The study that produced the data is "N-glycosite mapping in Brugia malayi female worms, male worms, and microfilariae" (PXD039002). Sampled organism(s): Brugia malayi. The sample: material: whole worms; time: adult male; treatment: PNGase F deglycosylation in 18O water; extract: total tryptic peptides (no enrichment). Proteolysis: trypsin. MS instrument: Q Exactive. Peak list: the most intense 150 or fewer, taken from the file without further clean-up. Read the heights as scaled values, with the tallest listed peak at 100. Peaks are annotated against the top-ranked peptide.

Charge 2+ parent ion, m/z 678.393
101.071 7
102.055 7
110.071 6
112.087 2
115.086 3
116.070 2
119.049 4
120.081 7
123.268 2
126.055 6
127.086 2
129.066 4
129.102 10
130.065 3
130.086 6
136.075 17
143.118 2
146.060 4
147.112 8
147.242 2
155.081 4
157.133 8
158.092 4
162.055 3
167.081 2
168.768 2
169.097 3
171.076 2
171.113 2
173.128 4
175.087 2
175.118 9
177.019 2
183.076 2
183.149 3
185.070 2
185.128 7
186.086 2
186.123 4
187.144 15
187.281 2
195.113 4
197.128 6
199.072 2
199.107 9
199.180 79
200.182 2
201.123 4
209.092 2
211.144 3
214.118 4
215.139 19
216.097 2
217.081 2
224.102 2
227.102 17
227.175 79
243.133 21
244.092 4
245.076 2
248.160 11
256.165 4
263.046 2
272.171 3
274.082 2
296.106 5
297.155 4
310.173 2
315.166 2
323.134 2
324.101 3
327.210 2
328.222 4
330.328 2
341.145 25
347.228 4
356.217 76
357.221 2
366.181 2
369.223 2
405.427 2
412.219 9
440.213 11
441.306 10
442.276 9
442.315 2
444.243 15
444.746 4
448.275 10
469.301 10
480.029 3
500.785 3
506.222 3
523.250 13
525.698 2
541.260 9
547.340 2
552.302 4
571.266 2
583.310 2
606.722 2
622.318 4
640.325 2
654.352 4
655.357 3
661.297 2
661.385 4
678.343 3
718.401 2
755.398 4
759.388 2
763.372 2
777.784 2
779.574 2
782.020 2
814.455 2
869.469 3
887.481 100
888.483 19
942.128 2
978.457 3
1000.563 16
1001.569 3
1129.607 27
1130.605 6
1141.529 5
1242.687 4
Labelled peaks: 147.112 (y1) | 248.160 (y2) | 347.228 (y3) | 448.275 (y4) | 547.340 (y5) | 661.385 (y6) | 887.481 (y8) | 444.243 (y8^2) | 1000.563 (y9) | 500.785 (y9^2) | 1129.607 (y10) | 1242.687 (y11) | 227.175 (b2) | 356.217 (b3) | 469.301 (b4) | 129.102 (y1-H2O) | 130.086 (y1-NH3) | 869.469 (y8-H2O) | 199.180 (a2) | 328.222 (a3) | 441.306 (a4) | 173.128 (VT-CO internal) | 183.149 (IP-CO internal) | 186.123 (NV-CO internal) | 199.107 (PE-CO internal) | 201.123 (VT internal) | 209.092 (PE-H2O internal) | 211.144 (IP internal) | 214.118 (NV internal) | 215.139 (LE-CO internal) | 216.097 (EN-CO internal) | 227.102 (PE internal) | 243.133 (LE internal) | 244.092 (EN internal) | 297.155 (NVT-H2O internal) | 315.166 (NVT internal) | 323.134 (PEN-H2O internal) | 341.145 (PEN internal) | 440.213 (PENV internal) | 541.260 (PENVT internal) | 640.325 (PENVTV internal) | 102.055 (immonium E) | 200.182 (a2 13C) | 357.221 (b3 13C) | 444.746 (y8^2 13C) | 888.483 (y8 13C) | 1001.569 (y9 13C) | 1130.605 (y10 13C)
Shortlist:
1. ILEIPENVTVTK 99%
Mods: none | Theoretical neutral mass: 1354.7708 Da | Share of listed intensity explained: 70% | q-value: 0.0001 | Protein's organism: Brugia malayi | Observed mass: 1354.771 Da | Residues whose order the peaks leave open: P5-E6